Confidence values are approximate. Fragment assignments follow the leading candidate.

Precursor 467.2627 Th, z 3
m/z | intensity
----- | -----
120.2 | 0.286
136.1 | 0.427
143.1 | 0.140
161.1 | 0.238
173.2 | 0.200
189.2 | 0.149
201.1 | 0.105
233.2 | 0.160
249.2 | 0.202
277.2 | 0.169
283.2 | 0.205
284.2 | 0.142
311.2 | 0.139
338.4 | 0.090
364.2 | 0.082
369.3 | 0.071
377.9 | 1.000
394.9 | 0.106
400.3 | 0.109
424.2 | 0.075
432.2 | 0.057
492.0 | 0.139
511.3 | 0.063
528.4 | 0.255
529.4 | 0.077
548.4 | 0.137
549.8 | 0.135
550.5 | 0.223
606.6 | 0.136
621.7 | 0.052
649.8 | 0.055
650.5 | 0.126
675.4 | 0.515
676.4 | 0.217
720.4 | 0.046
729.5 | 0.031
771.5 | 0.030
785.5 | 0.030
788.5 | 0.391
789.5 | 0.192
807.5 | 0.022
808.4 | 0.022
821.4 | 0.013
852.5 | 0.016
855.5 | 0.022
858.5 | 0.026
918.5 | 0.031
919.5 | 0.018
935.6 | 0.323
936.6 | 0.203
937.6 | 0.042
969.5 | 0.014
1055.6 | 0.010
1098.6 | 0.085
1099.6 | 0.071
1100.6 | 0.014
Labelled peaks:
mz,ion
120.2,imm F
136.1,imm Y
161.1,a2
189.2,b2
233.2,b4²⁺
338.4,y5²⁺
394.9,y6²⁺
400.3,y3
492.0,b8-H2O²⁺
511.3,y4-NH3
528.4,y4
529.4,y4 M+1
549.8,y8²⁺
606.6,y9²⁺
649.8,y10²⁺
675.4,y5
676.4,y5 M+1
771.5,y6-NH3
788.5,y6
789.5,y6 M+1
918.5,y7-NH3
919.5,y7-NH3 M+1
935.6,y7
936.6,y7 M+1
1098.6,y8
1099.6,y8 M+1
Likeliest peptide: TSLYFLFQRPK, confident, 99%
Mods: none | Formula: C68H102N16O16 | Monoisotopic mass: 1398.7660 Da | Share of listed intensity explained: 57% | Bonds covered: 8 of 10 | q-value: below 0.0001 | Protein: Armadillo repeat containing, X-linked 4 (Armcx4, E9PWM3) | Protein's organism: Mus musculus | Observed mass: 1398.766 Da

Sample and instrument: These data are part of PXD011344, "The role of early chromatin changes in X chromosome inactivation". This one is from Mus musculus. The proteins had been digested by trypsin. Fragment spectra were generated by HCD and measured on Orbitrap Fusion. Fragment tolerance: 0.5 m/z.